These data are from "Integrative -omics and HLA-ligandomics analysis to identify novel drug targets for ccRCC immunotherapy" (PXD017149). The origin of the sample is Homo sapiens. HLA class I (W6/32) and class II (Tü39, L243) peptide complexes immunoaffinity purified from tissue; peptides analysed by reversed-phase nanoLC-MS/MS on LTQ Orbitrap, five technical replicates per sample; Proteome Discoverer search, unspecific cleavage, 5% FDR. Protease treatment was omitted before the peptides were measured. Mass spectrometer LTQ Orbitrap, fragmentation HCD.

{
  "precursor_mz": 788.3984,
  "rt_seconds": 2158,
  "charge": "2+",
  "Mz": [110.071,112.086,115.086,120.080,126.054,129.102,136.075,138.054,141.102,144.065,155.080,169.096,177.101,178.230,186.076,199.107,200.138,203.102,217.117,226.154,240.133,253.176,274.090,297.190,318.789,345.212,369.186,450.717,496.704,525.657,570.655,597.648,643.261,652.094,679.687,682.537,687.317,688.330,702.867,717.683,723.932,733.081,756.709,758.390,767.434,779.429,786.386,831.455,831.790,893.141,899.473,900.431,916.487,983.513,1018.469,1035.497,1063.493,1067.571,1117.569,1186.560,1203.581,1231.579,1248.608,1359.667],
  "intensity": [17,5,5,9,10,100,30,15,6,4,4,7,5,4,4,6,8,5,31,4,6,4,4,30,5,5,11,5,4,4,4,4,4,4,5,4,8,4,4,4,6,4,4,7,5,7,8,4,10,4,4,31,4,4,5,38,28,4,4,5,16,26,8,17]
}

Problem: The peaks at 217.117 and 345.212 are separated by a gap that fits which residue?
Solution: The gap equals 128.095 and corresponds to lysine (K), which has a residue mass of 128.095.

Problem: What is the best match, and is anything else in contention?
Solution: {"RPDNGFVNYPAKPT": "secure"}

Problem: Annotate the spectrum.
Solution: 217.117 (y2), 345.212 (y3), 369.186 (b3), 687.317 (b6), 786.386 (b7), 900.431 (b8), 450.717 (b8^2), 1063.493 (b9), 1231.579 (b11), 1359.667 (b12), 199.107 (y2-H2O), 758.390 (a7), 1035.497 (a9), 1203.581 (a11), 297.190 (PAK internal), 112.086 (imm R-NH3), 120.080 (imm F), 136.075 (imm Y)

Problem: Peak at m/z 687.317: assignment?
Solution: Identity of m/z 687.317: b6 - the first 6 residues (RPDNGF), charge 1+.

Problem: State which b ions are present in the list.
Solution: b3, b6, b7, b8, b9, b11 and b12.